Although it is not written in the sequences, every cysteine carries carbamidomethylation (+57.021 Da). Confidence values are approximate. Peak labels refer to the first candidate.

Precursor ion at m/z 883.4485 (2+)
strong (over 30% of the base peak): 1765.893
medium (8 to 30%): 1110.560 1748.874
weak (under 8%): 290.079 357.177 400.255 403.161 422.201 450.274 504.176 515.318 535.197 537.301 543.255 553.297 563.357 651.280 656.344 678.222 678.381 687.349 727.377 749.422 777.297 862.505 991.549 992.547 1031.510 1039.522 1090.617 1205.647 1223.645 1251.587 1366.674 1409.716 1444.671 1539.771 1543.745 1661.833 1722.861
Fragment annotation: no ion series assigned
Putative IDs: unknown

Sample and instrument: Sample organism: Homo sapiens. The sample was digested using trypsin. Spectra were acquired on timsTOF Pro. Note that fragments of known charge are reported as if singly charged.